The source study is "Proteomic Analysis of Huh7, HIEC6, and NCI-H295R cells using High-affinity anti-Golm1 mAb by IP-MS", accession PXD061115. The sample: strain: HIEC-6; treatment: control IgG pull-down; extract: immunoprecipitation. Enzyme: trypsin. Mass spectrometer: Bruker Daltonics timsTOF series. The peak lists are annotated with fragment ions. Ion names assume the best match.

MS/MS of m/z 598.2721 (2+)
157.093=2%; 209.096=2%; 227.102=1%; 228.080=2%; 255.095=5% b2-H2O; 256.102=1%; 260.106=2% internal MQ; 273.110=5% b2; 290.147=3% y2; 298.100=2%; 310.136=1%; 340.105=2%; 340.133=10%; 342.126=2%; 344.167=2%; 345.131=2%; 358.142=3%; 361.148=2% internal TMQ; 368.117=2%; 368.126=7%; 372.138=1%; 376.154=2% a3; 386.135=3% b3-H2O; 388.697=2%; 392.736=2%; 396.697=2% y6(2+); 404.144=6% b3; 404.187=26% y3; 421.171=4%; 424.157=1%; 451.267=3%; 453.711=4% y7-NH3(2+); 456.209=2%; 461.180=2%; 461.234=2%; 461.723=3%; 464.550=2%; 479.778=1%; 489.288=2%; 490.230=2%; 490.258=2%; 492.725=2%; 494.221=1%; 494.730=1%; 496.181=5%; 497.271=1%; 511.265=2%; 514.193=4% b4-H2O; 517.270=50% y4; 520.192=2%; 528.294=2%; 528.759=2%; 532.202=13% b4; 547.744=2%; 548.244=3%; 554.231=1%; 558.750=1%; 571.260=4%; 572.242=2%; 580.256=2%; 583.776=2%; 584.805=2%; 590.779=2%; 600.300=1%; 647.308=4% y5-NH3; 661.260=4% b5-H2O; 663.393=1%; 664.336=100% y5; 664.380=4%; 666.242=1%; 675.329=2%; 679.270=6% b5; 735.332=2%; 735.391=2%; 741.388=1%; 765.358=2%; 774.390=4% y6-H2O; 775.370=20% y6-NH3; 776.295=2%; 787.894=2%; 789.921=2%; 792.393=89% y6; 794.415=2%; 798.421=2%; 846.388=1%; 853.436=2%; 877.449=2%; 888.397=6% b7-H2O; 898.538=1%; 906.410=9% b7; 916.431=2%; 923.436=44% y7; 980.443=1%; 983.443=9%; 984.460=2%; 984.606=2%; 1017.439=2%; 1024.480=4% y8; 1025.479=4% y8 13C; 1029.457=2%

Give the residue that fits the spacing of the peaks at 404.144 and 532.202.
The step is 128.058; glutamine (Q) has residue mass 128.059 and matches it.

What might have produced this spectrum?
{"(+42.01)-ETMQFLNDR": 0.90}

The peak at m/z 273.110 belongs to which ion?
The m/z 273.110 peak is b2, meaning the first 2 residues (ET), charge 1+.

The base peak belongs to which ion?
m/z 664.336, ion y5, the last 5 residues (FLNDR), charge 1+.

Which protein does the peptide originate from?
Keratin, type I cuticular Ha1 (KRT31, Q15323), residues 58 to 66; it is shared, with other genes numbering 7.